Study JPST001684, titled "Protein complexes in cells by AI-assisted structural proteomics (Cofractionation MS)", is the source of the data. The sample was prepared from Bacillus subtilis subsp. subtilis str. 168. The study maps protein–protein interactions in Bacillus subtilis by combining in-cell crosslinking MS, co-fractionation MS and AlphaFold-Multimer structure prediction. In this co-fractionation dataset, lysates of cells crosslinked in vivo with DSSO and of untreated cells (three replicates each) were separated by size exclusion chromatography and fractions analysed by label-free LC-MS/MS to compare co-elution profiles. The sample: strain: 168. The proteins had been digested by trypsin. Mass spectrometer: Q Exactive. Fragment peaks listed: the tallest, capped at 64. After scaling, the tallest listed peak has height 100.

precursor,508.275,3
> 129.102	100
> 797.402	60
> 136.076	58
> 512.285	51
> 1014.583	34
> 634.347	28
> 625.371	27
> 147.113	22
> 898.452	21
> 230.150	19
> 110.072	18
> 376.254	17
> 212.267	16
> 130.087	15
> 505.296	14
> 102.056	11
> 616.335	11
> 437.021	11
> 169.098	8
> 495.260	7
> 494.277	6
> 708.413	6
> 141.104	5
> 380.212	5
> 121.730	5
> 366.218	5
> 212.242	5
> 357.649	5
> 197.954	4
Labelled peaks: Imm-E at 102.06, y1-H2O at 129.10, y1-NH3 at 130.09, Imm-Y at 136.08, int(PA-CO) at 141.10, y1 at 147.11, int(PA) at 169.10, int(TK) at 230.15, b4-H2O at 366.22, y3 at 376.25, b5-H2O at 494.28, b5-NH3 at 495.26, y4 at 505.30, b5 at 512.29, y5-H2O at 616.34, b6 at 625.37, y5 at 634.35, b7-H2O at 708.41, y6 at 797.40, y7 at 898.45
Assignment: KPASQLTYEETKK
Confidence: 0.99
Not ruled out: nothing close
PTMs: none
Matched intensity: 83%
Bonds covered: 7 of 12
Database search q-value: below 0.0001
Organism: Bacillus subtilis
Residues the ladder does not order: K1-Q5, T11-K12